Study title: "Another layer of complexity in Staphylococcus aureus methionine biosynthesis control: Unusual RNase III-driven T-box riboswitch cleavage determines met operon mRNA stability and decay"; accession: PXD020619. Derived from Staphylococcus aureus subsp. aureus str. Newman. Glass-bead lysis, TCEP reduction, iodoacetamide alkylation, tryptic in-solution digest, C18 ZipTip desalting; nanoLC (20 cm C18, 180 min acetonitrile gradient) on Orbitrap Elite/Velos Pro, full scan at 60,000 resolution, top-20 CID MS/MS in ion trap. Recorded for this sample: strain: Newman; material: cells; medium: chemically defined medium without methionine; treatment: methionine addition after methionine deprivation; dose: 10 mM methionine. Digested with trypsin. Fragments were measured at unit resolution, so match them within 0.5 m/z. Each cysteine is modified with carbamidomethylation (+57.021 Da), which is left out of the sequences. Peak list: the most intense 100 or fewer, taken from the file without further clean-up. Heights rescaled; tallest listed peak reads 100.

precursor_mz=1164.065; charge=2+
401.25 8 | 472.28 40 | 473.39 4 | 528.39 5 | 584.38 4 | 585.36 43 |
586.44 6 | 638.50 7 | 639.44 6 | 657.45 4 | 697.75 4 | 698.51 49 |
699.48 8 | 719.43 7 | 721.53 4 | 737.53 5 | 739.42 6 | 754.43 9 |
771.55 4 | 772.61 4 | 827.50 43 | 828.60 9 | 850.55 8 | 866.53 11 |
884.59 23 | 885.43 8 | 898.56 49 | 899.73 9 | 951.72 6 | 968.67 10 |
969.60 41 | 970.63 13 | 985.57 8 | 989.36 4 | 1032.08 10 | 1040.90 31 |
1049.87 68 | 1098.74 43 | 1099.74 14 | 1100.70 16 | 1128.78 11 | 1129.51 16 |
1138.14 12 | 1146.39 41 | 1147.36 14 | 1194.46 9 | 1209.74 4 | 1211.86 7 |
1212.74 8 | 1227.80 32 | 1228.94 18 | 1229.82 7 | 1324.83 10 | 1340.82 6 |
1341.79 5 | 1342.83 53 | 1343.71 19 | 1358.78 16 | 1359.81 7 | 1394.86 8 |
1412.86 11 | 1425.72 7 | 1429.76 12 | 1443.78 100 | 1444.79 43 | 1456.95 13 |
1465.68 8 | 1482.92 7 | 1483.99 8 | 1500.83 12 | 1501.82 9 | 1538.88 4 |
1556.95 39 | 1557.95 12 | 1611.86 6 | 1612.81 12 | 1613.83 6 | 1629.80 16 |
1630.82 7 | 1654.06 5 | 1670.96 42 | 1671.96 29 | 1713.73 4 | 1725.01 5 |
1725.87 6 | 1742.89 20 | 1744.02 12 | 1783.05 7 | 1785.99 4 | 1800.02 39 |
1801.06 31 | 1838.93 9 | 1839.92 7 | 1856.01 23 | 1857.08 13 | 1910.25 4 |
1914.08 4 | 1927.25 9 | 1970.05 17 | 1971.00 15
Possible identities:
1. TQQGIENLTDEEAAEIIATDR[Label:13C(6)15N(4)] (0.99)
Modifications: a heavy SILAC label on R21
Molecular formula: C89[13C]6H157N23[15N]4O40
Explained intensity: 82%
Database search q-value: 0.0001
Order not shown by the fragments: T1-Q2, G4-I5, T19-R21
Interpreted peaks: 1443.78 y13, 1049.87 y19²⁺, 1342.83 y12, 898.56 y8, 698.51 y6, 585.36 y5, 1444.79 y13 13C, 1098.74 y10, 827.50 y7, 1670.96 y15, 969.60 y9, 472.28 y4, 1800.02 y16, 1556.95 y14, 1227.80 y11, 1801.06 y16 13C, 1671.96 y15 13C, 884.59 b8, 1856.01 b17, 1742.89 b16, 1343.71 y12 13C, 1228.94 y11 13C, 1970.05 y18, 1100.70 b10, 1629.80 b15, 1358.78 b12, 1971.00 y18 13C, 1099.74 y10 13C, 1857.08 b17 13C, 970.63 y9 13C, 1429.76 b13, 1612.81 b15-NH3, 1744.02 b16 13C, 1500.83 b14, 1557.95 y14 13C, 866.53 b8-H2O, 1412.86 b13-NH3, 968.67 b9-NH3, 828.60 y7 13C, 1838.93 b17-NH3, 899.73 y8 13C, 1927.25 b18, 1501.82 b14 13C, 754.43 b7-NH3, 885.43 b8 13C, 985.57 b9, 1212.74 b11-NH3, 401.25 y3, 699.48 y6 13C, 1839.92 b17-NH3 13C, 1425.72 y13-H2O, 1783.05 y16-NH3, 1630.82 b15 13C, 1482.92 b14-H2O, 1359.81 b12 13C, 1611.86 b15-H2O, 1725.87 b16-NH3, 1340.82 b12-H2O, 1613.83 b15-NH3 13C, 951.72 y9-H2O, 586.44 y5 13C, 528.39 b5, 1725.01 b16-H2O, 771.55 b7, 473.39 y4 13C, 657.45 b6, 1538.88 y14-H2O, 1209.74 y11-H2O